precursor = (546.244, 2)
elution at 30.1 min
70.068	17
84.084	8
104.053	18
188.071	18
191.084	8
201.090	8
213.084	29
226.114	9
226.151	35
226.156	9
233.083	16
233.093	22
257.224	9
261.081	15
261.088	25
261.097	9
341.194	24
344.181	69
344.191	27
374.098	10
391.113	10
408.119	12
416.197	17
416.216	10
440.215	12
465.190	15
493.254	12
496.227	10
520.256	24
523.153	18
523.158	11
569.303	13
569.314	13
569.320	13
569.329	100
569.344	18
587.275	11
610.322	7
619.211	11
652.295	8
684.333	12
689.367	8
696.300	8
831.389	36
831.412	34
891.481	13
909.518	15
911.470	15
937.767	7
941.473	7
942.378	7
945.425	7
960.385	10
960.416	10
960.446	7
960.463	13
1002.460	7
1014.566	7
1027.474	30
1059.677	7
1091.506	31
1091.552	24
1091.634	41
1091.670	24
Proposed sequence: MEM[Oxidation]DPKPDL
Reliability: firm
Molecular formula: C45H74N10O17S2; Theoretical neutral mass: 1090.4675 Da; Bond coverage: 6 of 8; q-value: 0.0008; Taxon: Homo sapiens; Order not shown by the fragments: P5-K6, P7-D8
Peak identities:
- y3, 344.181
- y5, 569.329
- y7, 831.389
- y7++, 416.197
- y8, 960.446
- b2, 261.088
- b3, 408.119
- b4, 523.153
- b8, 960.385
- b8-H2O, 942.378
- a2, 233.093
- imm(P), 70.068
- imm(M), 104.053

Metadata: Origin (species): Homo sapiens. Recorded for this sample: strain: LCL 721.220; material: B-lymphoblast cell line; genotype: HLA-B*44:05 with tapasin; extract: MHC class I immunoaffinity purified peptides, acid eluted; fraction: 4. Measurement was carried out with no protease digestion. Measured on TripleTOF 5600.